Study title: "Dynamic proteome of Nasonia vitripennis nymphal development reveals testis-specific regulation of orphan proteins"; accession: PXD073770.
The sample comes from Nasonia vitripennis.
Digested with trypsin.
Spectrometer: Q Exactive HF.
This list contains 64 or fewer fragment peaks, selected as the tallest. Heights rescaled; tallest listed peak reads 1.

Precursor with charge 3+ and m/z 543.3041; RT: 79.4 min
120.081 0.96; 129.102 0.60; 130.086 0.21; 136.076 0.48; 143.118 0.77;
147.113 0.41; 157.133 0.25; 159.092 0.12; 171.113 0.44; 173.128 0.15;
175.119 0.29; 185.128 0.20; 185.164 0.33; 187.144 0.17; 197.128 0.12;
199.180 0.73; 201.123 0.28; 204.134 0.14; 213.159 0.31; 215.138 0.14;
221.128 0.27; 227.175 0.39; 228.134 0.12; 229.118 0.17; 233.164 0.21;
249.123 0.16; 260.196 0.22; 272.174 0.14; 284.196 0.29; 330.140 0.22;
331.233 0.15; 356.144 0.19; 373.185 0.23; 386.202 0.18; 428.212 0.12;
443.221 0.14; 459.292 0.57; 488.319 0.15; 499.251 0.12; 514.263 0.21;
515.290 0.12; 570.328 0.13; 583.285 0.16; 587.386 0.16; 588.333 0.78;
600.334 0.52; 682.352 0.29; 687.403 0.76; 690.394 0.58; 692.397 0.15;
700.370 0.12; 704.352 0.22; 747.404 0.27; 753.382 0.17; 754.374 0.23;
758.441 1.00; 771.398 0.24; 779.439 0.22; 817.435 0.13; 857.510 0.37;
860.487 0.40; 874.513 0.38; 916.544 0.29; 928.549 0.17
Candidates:
1. NSQLASVAVAVEGAALK (0.99)
Modified residues: none
Molecular formula: C70H122N20O24
Calculated monoisotopic mass: 1626.8941 Da
Precursor error: -2.2 ppm
Matched intensity: 37%
Bonds covered: 12 of 16
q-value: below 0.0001
Protein: Cytochrome b-c1 complex subunit 2, mitochondrial (100124277, A0A7M6UFT2)
Residues: 254-270
Organism: Nasonia vitripennis
Order taken from the database: N1-Q3, S6-V7, G13-A14
Explained peaks: {"y8+": 758.441, "y6+": 588.333, "y7+": 687.403, "y1-H2O+": 129.102, "y5+": 459.292, "y1+": 147.113, "y9+": 857.510, "b7-H2O+": 682.352, "b8+": 771.398, "b8-NH3+": 754.374, "b3+": 330.140, "y2+": 260.196, "y1-NH3+": 130.086, "b5+": 514.263, "b8-H2O+": 753.382, "y10+": 928.549, "b6-H2O+": 583.285, "y3+": 331.233, "b4+": 443.221, "y6-H2O+": 570.328, "b7+": 700.370}